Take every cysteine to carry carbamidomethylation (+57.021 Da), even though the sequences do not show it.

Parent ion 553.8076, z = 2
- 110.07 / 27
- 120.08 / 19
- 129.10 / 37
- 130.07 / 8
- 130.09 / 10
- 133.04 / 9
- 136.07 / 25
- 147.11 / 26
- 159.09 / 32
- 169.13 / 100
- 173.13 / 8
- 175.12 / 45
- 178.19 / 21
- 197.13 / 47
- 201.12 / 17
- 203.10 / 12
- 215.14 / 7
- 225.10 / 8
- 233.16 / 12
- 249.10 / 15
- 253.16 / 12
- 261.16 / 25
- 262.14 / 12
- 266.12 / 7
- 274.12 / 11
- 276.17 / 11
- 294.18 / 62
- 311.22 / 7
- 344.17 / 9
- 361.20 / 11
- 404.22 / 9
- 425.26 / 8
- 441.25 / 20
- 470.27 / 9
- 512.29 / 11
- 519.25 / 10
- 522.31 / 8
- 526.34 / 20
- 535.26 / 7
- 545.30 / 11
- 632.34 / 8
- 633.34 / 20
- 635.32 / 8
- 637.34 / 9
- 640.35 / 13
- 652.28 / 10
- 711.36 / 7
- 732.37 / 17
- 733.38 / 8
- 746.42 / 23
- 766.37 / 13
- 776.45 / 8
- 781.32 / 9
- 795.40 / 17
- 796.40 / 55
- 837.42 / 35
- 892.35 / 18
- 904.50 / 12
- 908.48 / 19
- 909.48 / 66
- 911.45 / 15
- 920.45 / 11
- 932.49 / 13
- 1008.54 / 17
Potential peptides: {"LRAEYLWR": 0.99}
Mods: none
Chemical formula: C52H79N15O12
Calculated mass: 1105.6033 Da
Precursor error: -2.4 ppm
Cleavages seen: 5 of 7
Protein: Unconventional myosin-VIIa (MYO7A, Q13402)
Taxon: Homo sapiens
Neutral mass: 1105.601 Da
Annotated peaks: 136.07: imm Y, 159.09: imm W, 175.12: y1, 253.16: b2-NH3, 344.17: y2-NH3, 361.20: y2, 470.27: b4, 545.30: precursor-NH3++, 633.34: b5, 637.34: y4, 746.42: b6, 837.42: y6, 904.50: a7, 932.49: b7

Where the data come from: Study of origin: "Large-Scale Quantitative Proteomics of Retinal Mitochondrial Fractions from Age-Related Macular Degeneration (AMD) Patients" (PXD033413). Species sampled: Homo sapiens. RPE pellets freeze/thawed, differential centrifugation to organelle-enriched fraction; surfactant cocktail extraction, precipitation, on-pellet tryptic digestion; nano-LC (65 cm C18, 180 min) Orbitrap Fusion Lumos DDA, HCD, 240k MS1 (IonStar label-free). Sample conditions: material: retinal pigment epithelium, organelle-enriched fraction; clinical group: early AMD (Minnesota Grading System stage 2). enzyme=trypsin. Instrument = Orbitrap Fusion Lumos.